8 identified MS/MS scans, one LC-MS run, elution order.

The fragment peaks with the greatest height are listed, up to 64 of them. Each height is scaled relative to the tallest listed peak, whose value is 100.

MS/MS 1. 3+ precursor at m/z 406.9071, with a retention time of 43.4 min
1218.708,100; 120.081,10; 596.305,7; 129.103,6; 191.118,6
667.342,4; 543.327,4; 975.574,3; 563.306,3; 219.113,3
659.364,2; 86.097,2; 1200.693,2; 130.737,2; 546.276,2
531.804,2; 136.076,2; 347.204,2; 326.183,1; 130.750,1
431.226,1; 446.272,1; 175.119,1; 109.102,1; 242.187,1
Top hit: SRYRLPVATR (0.90)
PTMs: none
Formula: C53H91N19O14
Calculated monoisotopic mass: 1217.6993 Da
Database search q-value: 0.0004
Observed mass: 1217.699 Da
Peak identities:
1218.708,100 (precursor); 120.081,10 (?); 596.305,7 (?); 129.103,6 (?); 191.118,6 (?)
667.342,4 (?); 543.327,4 (y5); 975.574,3 (y8); 563.306,3 (b4); 219.113,3 (?)
659.364,2 (b5-NH3); 86.097,2 (immonium L/I); 1200.693,2 (?); 130.737,2 (?); 546.276,2 (b4-NH3)
531.804,2 (?); 136.076,2 (immonium Y); 347.204,2 (y3); 326.183,1 (?); 130.750,1 (?)
431.226,1 (?); 446.272,1 (y4); 175.119,1 (y1); 109.102,1 (?); 242.187,1 (?)

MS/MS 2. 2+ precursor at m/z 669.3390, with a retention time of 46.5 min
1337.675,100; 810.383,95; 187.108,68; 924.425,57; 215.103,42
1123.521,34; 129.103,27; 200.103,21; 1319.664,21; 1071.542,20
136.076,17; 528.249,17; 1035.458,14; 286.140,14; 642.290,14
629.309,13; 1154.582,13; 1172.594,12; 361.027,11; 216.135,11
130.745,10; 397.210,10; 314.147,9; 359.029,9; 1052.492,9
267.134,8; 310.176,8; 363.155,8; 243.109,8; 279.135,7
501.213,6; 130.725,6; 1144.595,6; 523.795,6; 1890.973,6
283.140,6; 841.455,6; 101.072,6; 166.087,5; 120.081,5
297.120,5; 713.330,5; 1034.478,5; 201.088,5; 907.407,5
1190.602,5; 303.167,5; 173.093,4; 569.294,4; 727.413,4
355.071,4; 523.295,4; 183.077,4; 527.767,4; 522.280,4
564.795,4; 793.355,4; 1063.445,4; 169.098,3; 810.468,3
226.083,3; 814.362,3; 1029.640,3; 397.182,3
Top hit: AEERKLNTETF (0.90)
PTMs: none
Formula: C57H92N16O21
Calculated monoisotopic mass: 1336.6623 Da
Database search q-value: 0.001
Observed mass: 1336.663 Da
Peak identities:
1337.675,100 (precursor); 810.383,95 (?); 187.108,68 (?); 924.425,57 (?); 215.103,42 (?)
1123.521,34 (?); 129.103,27 (?); 200.103,21 (?); 1319.664,21 (?); 1071.542,20 (b9)
136.076,17 (?); 528.249,17 (?); 1035.458,14 (?); 286.140,14 (?); 642.290,14 (?)
629.309,13 (?); 1154.582,13 (b10-H2O); 1172.594,12 (b10); 361.027,11 (?); 216.135,11 (?)
130.745,10 (?); 397.210,10 (?); 314.147,9 (?); 359.029,9 (?); 1052.492,9 (?)
267.134,8 (y2); 310.176,8 (?); 363.155,8 (?); 243.109,8 (?); 279.135,7 (?)
501.213,6 (?); 130.725,6 (?); 1144.595,6 (a10); 523.795,6 (?); 1890.973,6 (?)
283.140,6 (?); 841.455,6 (b7); 101.072,6 (?); 166.087,5 (y1); 120.081,5 (immonium F)
297.120,5 (?); 713.330,5 (?); 1034.478,5 (?); 201.088,5 (b2); 907.407,5 (?)
1190.602,5 (?); 303.167,5 (?); 173.093,4 (a2); 569.294,4 (?); 727.413,4 (b6)
355.071,4 (?); 523.295,4 (?); 183.077,4 (b2-H2O); 527.767,4 (b9-NH3++); 522.280,4 (?)
564.795,4 (?); 793.355,4 (?); 1063.445,4 (?); 169.098,3 (?); 810.468,3 (?)
226.083,3 (?); 814.362,3 (?); 1029.640,3 (?); 397.182,3 (?)
Likely co-fragmented peptide: DVAQNPANMSKY, 2+, precursor 669.31. Ions: b2 215.103, b3 286.140, y2 310.176, y3 397.210, y4 528.249, y5 642.290, y6 713.330, y7 810.383, y8 924.425, y9 1052.492, y10 1123.521

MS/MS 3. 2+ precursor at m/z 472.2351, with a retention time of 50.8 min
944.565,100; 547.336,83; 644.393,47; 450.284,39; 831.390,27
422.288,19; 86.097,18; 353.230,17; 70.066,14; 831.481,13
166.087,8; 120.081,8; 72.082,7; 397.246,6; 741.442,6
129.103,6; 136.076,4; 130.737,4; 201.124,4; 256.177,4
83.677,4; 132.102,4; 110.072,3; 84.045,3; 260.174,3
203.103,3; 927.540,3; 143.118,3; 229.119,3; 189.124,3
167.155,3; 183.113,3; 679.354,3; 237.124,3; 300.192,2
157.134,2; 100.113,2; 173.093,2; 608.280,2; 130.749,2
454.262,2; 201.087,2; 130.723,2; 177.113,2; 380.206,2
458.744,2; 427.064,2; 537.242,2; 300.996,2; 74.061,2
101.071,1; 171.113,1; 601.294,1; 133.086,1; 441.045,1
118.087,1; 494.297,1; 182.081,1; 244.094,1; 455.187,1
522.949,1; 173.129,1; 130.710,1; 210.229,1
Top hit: AEAHQAVAF (0.90)
PTMs: none
Formula: C42H62N12O13
Calculated monoisotopic mass: 942.4559 Da
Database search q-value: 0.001
Observed mass: 942.456 Da
Peak identities:
944.565,100 (?); 547.336,83 (?); 644.393,47 (?); 450.284,39 (?); 831.390,27 (?)
422.288,19 (?); 86.097,18 (?); 353.230,17 (?); 70.066,14 (?); 831.481,13 (?)
166.087,8 (y1); 120.081,8 (immonium F); 72.082,7 (immonium V); 397.246,6 (?); 741.442,6 (?)
129.103,6 (?); 136.076,4 (?); 130.737,4 (?); 201.124,4 (?); 256.177,4 (?)
83.677,4 (?); 132.102,4 (?); 110.072,3 (immonium H); 84.045,3 (immonium E-H2O); 260.174,3 (?)
203.103,3 (?); 927.540,3 (?); 143.118,3 (?); 229.119,3 (?); 189.124,3 (?)
167.155,3 (?); 183.113,3 (?); 679.354,3 (?); 237.124,3 (y2); 300.192,2 (?)
157.134,2 (?); 100.113,2 (?); 173.093,2 (a2); 608.280,2 (b6); 130.749,2 (?)
454.262,2 (?); 201.087,2 (b2); 130.723,2 (?); 177.113,2 (?); 380.206,2 (?)
458.744,2 (?); 427.064,2 (?); 537.242,2 (b5); 300.996,2 (?); 74.061,2 (?)
101.071,1 (immonium Q); 171.113,1 (?); 601.294,1 (?); 133.086,1 (?); 441.045,1 (?)
118.087,1 (?); 494.297,1 (?); 182.081,1 (?); 244.094,1 (?); 455.187,1 (?)
522.949,1 (?); 173.129,1 (?); 130.710,1 (?); 210.229,1 (?)

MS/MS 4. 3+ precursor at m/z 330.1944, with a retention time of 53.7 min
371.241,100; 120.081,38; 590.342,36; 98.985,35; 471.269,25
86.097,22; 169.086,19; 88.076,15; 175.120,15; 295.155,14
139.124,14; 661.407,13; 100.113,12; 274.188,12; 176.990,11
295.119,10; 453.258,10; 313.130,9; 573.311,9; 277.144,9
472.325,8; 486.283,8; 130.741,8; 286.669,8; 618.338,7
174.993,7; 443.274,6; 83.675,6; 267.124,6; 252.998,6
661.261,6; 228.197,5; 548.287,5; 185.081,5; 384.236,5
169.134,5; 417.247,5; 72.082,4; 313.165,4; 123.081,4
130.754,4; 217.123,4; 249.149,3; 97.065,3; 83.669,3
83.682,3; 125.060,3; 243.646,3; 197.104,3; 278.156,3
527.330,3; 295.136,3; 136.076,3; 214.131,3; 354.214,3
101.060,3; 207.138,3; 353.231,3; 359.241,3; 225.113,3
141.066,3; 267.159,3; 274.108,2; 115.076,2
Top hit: GRLGSFPVR (0.99)
PTMs: none
Formula: C44H73N15O11
Calculated monoisotopic mass: 987.5614 Da
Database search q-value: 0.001
Observed mass: 987.561 Da
Peak identities:
371.241,100 (y3); 120.081,38 (immonium F); 590.342,36 (a6); 98.985,35 (?); 471.269,25 (b5)
86.097,22 (immonium L/I); 169.086,19 (?); 88.076,15 (?); 175.120,15 (y1); 295.155,14 (?)
139.124,14 (?); 661.407,13 (?); 100.113,12 (?); 274.188,12 (y2); 176.990,11 (?)
295.119,10 (?); 453.258,10 (b5-H2O); 313.130,9 (?); 573.311,9 (?); 277.144,9 (?)
472.325,8 (?); 486.283,8 (?); 130.741,8 (?); 286.669,8 (?); 618.338,7 (b6)
174.993,7 (?); 443.274,6 (a5); 83.675,6 (?); 267.124,6 (?); 252.998,6 (?)
661.261,6 (?); 228.197,5 (?); 548.287,5 (?); 185.081,5 (?); 384.236,5 (b4)
169.134,5 (?); 417.247,5 (?); 72.082,4 (immonium V); 313.165,4 (?); 123.081,4 (?)
130.754,4 (?); 217.123,4 (?); 249.149,3 (?); 97.065,3 (?); 83.669,3 (?)
83.682,3 (?); 125.060,3 (?); 243.646,3 (?); 197.104,3 (b2-NH3); 278.156,3 (?)
527.330,3 (?); 295.136,3 (?); 136.076,3 (?); 214.131,3 (b2); 354.214,3 (y3-NH3)
101.060,3 (?); 207.138,3 (?); 353.231,3 (y3-H2O); 359.241,3 (?); 225.113,3 (?)
141.066,3 (?); 267.159,3 (?); 274.108,2 (?); 115.076,2 (?)

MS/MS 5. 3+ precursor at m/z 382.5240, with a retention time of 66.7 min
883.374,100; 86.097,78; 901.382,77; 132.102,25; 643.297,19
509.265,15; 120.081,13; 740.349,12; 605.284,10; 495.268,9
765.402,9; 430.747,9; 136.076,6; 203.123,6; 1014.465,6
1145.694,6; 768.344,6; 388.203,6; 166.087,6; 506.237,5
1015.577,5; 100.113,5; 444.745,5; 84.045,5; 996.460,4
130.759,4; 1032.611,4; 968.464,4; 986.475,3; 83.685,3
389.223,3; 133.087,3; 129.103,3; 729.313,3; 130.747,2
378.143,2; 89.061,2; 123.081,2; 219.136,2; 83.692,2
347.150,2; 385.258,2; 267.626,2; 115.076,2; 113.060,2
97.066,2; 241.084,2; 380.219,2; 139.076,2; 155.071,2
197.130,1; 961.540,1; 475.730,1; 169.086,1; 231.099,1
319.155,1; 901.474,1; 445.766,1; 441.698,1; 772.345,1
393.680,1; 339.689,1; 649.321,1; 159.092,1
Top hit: EEHRAYDLL (0.90)
PTMs: none
Formula: C50H76N14O17
Calculated monoisotopic mass: 1144.5513 Da
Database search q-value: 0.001
Observed mass: 1144.550 Da
Peak identities:
883.374,100 (b7-H2O); 86.097,78 (immonium L/I); 901.382,77 (b7); 132.102,25 (y1); 643.297,19 (?)
509.265,15 (?); 120.081,13 (?); 740.349,12 (?); 605.284,10 (b5-H2O); 495.268,9 (?)
765.402,9 (?); 430.747,9 (?); 136.076,6 (immonium Y); 203.123,6 (?); 1014.465,6 (b8)
1145.694,6 (?); 768.344,6 (b6-H2O); 388.203,6 (?); 166.087,6 (?); 506.237,5 (RAYD internal)
1015.577,5 (?); 100.113,5 (?); 444.745,5 (?); 84.045,5 (immonium E-H2O); 996.460,4 (b8-H2O)
130.759,4 (?); 1032.611,4 (?); 968.464,4 (?); 986.475,3 (a8); 83.685,3 (?)
389.223,3 (?); 133.087,3 (?); 129.103,3 (?); 729.313,3 (?); 130.747,2 (?)
378.143,2 (b3-H2O); 89.061,2 (?); 123.081,2 (?); 219.136,2 (?); 83.692,2 (?)
347.150,2 (?); 385.258,2 (?); 267.626,2 (b4-H2O++); 115.076,2 (?); 113.060,2 (?)
97.066,2 (?); 241.084,2 (b2-H2O); 380.219,2 (?); 139.076,2 (?); 155.071,2 (?)
197.130,1 (?); 961.540,1 (?); 475.730,1 (?); 169.086,1 (?); 231.099,1 (a2)
319.155,1 (?); 901.474,1 (?); 445.766,1 (?); 441.698,1 (?); 772.345,1 (?)
393.680,1 (b6++); 339.689,1 (?); 649.321,1 (?); 159.092,1 (?)

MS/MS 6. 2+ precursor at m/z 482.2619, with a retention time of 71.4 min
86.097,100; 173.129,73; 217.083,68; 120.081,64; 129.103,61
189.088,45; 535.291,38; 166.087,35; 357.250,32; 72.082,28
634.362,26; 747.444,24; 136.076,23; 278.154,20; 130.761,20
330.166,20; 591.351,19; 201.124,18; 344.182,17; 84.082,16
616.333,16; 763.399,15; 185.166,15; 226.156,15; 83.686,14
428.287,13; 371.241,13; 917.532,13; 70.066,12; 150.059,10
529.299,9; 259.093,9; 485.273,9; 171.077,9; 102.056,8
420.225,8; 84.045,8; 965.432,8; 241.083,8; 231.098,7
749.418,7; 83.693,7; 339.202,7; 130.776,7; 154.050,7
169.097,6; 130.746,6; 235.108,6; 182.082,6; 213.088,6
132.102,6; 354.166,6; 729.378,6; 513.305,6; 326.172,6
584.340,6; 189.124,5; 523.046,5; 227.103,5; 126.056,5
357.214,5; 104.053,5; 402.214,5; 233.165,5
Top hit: SEIVGSIKM (0.99)
PTMs: none
Formula: C41H74N10O14S
Calculated monoisotopic mass: 962.5107 Da
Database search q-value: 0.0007
Observed mass: 962.509 Da
Peak identities:
86.097,100 (immonium L/I); 173.129,73 (?); 217.083,68 (b2); 120.081,64 (?); 129.103,61 (?)
189.088,45 (a2); 535.291,38 (y5); 166.087,35 (?); 357.250,32 (?); 72.082,28 (immonium V)
634.362,26 (y6); 747.444,24 (y7); 136.076,23 (?); 278.154,20 (y2); 130.761,20 (?)
330.166,20 (b3); 591.351,19 (?); 201.124,18 (?); 344.182,17 (?); 84.082,16 (immonium K-NH3)
616.333,16 (?); 763.399,15 (?); 185.166,15 (?); 226.156,15 (?); 83.686,14 (?)
428.287,13 (?); 371.241,13 (?); 917.532,13 (?); 70.066,12 (?); 150.059,10 (y1)
529.299,9 (?); 259.093,9 (?); 485.273,9 (?); 171.077,9 (?); 102.056,8 (immonium E)
420.225,8 (?); 84.045,8 (immonium E-H2O); 965.432,8 (?); 241.083,8 (?); 231.098,7 (?)
749.418,7 (?); 83.693,7 (?); 339.202,7 (?); 130.776,7 (?); 154.050,7 (?)
169.097,6 (?); 130.746,6 (?); 235.108,6 (?); 182.082,6 (?); 213.088,6 (?)
132.102,6 (?); 354.166,6 (?); 729.378,6 (?); 513.305,6 (?); 326.172,6 (?)
584.340,6 (?); 189.124,5 (?); 523.046,5 (?); 227.103,5 (?); 126.056,5 (?)
357.214,5 (IVGS internal); 104.053,5 (immonium M); 402.214,5 (?); 233.165,5 (?)

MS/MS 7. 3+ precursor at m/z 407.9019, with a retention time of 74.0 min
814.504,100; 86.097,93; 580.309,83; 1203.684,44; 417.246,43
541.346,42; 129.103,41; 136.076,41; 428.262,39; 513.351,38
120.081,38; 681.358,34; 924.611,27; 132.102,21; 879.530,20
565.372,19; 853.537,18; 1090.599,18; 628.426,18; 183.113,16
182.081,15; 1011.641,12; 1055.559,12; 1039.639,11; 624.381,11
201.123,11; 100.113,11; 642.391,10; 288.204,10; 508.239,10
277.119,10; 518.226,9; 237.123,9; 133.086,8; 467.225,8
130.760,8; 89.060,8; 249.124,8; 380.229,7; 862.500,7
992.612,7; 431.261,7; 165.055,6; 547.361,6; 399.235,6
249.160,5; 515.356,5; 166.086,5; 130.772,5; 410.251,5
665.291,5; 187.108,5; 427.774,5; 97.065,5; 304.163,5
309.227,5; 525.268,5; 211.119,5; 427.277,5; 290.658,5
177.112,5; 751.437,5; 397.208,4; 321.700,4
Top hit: ARLSLTYERL (0.99)
PTMs: none
Formula: C54H92N16O16
Calculated monoisotopic mass: 1220.6877 Da
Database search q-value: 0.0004
Observed mass: 1220.684 Da
Peak identities:
814.504,100 (?); 86.097,93 (immonium L/I); 580.309,83 (y4); 1203.684,44 (?); 417.246,43 (y3)
541.346,42 (b5); 129.103,41 (?); 136.076,41 (immonium Y); 428.262,39 (b4); 513.351,38 (a5)
120.081,38 (?); 681.358,34 (y5); 924.611,27 (?); 132.102,21 (y1); 879.530,20 (?)
565.372,19 (?); 853.537,18 (?); 1090.599,18 (b9); 628.426,18 (?); 183.113,16 (LS-H2O internal)
182.081,15 (?); 1011.641,12 (?); 1055.559,12 (?); 1039.639,11 (?); 624.381,11 (b6-H2O)
201.123,11 (LS internal); 100.113,11 (?); 642.391,10 (b6); 288.204,10 (y2); 508.239,10 (?)
277.119,10 (?); 518.226,9 (?); 237.123,9 (?); 133.086,8 (?); 467.225,8 (?)
130.760,8 (?); 89.060,8 (?); 249.124,8 (?); 380.229,7 (?); 862.500,7 (?)
992.612,7 (?); 431.261,7 (?); 165.055,6 (?); 547.361,6 (?); 399.235,6 (y3-H2O)
249.160,5 (?); 515.356,5 (?); 166.086,5 (?); 130.772,5 (?); 410.251,5 (b4-H2O)
665.291,5 (?); 187.108,5 (?); 427.774,5 (?); 97.065,5 (?); 304.163,5 (?)
309.227,5 (?); 525.268,5 (?); 211.119,5 (b2-NH3); 427.277,5 (?); 290.658,5 (y4++)
177.112,5 (?); 751.437,5 (?); 397.208,4 (?); 321.700,4 (b6++)

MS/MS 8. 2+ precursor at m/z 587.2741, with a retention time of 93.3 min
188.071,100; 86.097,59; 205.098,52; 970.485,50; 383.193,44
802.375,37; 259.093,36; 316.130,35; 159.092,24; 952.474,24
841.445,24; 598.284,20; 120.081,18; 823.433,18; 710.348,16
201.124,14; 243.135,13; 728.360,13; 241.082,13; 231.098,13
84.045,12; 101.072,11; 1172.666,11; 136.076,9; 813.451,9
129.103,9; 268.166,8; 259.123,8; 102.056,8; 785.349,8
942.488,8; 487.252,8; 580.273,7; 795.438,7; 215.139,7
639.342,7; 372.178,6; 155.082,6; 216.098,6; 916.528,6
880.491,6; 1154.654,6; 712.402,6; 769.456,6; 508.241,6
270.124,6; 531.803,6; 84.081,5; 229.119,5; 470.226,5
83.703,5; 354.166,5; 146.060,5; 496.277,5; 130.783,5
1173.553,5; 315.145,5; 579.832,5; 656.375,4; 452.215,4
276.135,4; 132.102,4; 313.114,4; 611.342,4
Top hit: EELPGLDSQW (0.90)
PTMs: none
Formula: C52H76N12O19
Calculated monoisotopic mass: 1172.5350 Da
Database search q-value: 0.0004
Observed mass: 1172.534 Da
Peak identities:
188.071,100 (?); 86.097,59 (immonium L/I); 205.098,52 (y1); 970.485,50 (?); 383.193,44 (PGLD internal)
802.375,37 (y7); 259.093,36 (b2); 316.130,35 (y2-NH3); 159.092,24 (immonium W); 952.474,24 (?)
841.445,24 (?); 598.284,20 (PGLDSQ internal); 120.081,18 (?); 823.433,18 (?); 710.348,16 (?)
201.124,14 (?); 243.135,13 (?); 728.360,13 (?); 241.082,13 (b2-H2O); 231.098,13 (a2)
84.045,12 (immonium E-H2O); 101.072,11 (immonium Q); 1172.666,11 (?); 136.076,9 (?); 813.451,9 (?)
129.103,9 (?); 268.166,8 (LPG internal); 259.123,8 (?); 102.056,8 (a1); 785.349,8 (y7-NH3)
942.488,8 (?); 487.252,8 (?); 580.273,7 (?); 795.438,7 (?); 215.139,7 (?)
639.342,7 (b6); 372.178,6 (b3); 155.082,6 (?); 216.098,6 (?); 916.528,6 (?)
880.491,6 (?); 1154.654,6 (?); 712.402,6 (?); 769.456,6 (?); 508.241,6 (b5-H2O)
270.124,6 (?); 531.803,6 (?); 84.081,5 (?); 229.119,5 (?); 470.226,5 (PGLDS internal)
83.703,5 (?); 354.166,5 (b3-H2O); 146.060,5 (?); 496.277,5 (?); 130.783,5 (?)
1173.553,5 (precursor); 315.145,5 (y2-H2O); 579.832,5 (?); 656.375,4 (?); 452.215,4 (?)
276.135,4 (?); 132.102,4 (?); 313.114,4 (?); 611.342,4 (a6)

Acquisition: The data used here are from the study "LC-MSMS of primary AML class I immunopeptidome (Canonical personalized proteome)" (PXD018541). Species of origin: Homo sapiens. Experimental condition: material: xenograft tumor from NSG mouse; clinical group: acute myeloid leukemia; extract: MHC class I peptides. The peptides were not produced by a protease digestion step. Instrument of acquisition: Q Exactive HF.